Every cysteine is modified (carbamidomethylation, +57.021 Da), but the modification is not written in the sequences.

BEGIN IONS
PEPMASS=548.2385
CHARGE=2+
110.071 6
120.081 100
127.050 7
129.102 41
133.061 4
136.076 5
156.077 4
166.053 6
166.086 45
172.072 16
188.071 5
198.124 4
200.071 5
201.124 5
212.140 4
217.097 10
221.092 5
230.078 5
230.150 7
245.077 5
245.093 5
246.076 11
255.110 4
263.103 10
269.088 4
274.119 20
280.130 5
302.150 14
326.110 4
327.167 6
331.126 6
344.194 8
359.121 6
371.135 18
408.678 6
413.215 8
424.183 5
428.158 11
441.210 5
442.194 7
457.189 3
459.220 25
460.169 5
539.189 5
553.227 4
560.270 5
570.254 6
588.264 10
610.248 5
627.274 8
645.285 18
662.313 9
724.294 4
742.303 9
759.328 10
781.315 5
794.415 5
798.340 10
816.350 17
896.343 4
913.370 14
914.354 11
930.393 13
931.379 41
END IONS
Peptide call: KTNDEGNGNF (99%)
Chemical formula: C44H66N14O19 | Monoisotopic mass: 1094.4629 Da | Mass error: -0.4 ppm | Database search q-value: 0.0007 | Taxon: Caenorhabditis elegans | Precursor neutral mass: 1094.462 Da | Stretches of unproven order: K1-T2
Assigned peaks:
* 120.08 = immonium F
* 166.09 = y1+
* 172.07 = int GN
* 212.14 = b2-H2O+
* 230.08 = int ND
* 230.15 = b2+
* 245.08 = int DE
* 263.10 = y2-NH3+
* 280.13 = y2+
* 327.17 = b3-NH3+
* 331.13 = int TND
* 344.19 = b3+
* 359.12 = int NDE
* 408.68 = b8++
* 441.21 = b4-H2O+
* 442.19 = b4-NH3+
* 457.19 = b9-NH3++
* 459.22 = b4+
* 460.17 = int TNDE
* 560.27 = a5+
* 570.25 = b5-H2O+
* 588.26 = b5+
* 627.27 = b6-H2O+
* 645.29 = b6+
* 742.30 = b7-NH3+
* 759.33 = b7+
* 798.34 = b8-H2O+
* 816.35 = b8+
* 913.37 = b9-NH3+
* 930.39 = b9+

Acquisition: The sample analysed here came from Caenorhabditis elegans. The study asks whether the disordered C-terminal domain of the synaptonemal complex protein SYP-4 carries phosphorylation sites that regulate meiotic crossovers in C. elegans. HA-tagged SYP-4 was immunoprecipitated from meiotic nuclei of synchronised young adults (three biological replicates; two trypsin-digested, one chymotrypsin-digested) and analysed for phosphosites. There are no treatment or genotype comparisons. The sample: strain: syp-4::ha(ie29); gfp::cosa-1(meIs8); genotype: HA-tagged SYP-4, GFP-tagged COSA-1; material: meiotic nuclei from germline; time: young adult (48 hours after L1); medium: peptone-enriched nematode growth medium with E. coli OP50; treatment: bait: anti-HA antibody (SYP-4::HA); extract: anti-HA immunoprecipitation, in-gel digestion. Peptides were generated by digestion with chymotrypsin.